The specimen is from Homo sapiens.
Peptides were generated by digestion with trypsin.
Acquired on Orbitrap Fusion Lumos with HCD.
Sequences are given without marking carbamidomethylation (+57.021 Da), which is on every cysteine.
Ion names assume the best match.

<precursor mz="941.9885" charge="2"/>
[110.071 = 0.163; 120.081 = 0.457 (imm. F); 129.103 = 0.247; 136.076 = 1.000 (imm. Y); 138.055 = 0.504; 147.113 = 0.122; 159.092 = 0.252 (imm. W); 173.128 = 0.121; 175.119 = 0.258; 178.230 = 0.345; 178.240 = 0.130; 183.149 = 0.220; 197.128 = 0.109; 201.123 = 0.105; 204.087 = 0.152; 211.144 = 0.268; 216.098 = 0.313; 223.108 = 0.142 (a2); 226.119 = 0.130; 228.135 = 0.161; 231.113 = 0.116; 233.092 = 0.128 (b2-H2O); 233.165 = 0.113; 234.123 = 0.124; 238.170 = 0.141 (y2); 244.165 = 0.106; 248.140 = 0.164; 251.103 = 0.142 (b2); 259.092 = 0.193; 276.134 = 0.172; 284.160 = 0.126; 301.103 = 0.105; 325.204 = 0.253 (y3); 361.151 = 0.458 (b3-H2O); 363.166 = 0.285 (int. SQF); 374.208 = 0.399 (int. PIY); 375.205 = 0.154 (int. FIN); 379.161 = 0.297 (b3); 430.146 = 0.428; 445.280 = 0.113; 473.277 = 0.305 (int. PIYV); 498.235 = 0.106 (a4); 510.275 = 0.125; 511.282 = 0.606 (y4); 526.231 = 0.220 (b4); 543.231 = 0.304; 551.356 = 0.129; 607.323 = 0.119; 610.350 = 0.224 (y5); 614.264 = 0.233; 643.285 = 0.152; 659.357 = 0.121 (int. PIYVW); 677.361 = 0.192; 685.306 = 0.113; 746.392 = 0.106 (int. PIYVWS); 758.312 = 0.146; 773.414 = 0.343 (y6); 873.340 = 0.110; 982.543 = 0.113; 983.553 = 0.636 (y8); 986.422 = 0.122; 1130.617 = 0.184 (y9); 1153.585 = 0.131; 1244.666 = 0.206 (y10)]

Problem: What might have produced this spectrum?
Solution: YSQFINFPIYVWSSK[+4.0251]
Confidence in the match: high
Could also be: n/a

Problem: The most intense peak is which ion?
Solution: Peak at m/z 136.076, assigned imm. Y: the immonium ion of tyrosine.